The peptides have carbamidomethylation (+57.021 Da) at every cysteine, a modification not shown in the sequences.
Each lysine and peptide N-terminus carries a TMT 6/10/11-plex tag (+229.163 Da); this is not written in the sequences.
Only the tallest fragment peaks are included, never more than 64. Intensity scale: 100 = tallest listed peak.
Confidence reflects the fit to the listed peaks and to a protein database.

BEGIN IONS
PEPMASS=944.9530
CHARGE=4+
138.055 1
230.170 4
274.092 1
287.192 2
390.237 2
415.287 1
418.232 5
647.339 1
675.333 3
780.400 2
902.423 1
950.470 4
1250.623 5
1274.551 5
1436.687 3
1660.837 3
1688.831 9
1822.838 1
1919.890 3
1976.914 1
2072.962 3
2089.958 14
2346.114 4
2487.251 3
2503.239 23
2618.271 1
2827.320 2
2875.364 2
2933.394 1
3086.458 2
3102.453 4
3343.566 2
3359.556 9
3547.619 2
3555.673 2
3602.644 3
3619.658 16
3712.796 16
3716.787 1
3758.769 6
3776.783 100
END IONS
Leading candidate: GMP(ox)GSP(ox)GGP(ox)GSDGKP(ox)GPP(ox)GSQGESGRP(ox)GPP(ox)GPSGPR
P(correct): 0.40
Ions assigned: y8 at 780.400; y10 at 950.470; y13 at 1250.623; y15 at 1436.687; y24 at 2503.239; y25 at 2618.271; y28 at 2875.364; y31 at 3102.453; y34 at 3359.556; b1 at 287.192; b2 at 418.232; b5 at 675.333; b8 at 902.423; b12 at 1274.551; b14 at 1688.831; b26 at 2827.320; b32-H2O at 3343.566; a2 at 390.237; a5 at 647.339; a14 at 1660.837; parent at 3776.783; intact tag at 230.170

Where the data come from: Sample origin: Homo sapiens. The sample: material: esophageal biopsy; multiplexed: Barrett's esophagus, paired adjacent normal and non-Barrett's control biopsies. The digesting enzyme was trypsin. Measured on Q Exactive HF-X. Fragment m/z values are singly charged equivalents where a charge could be assigned, and as recorded otherwise.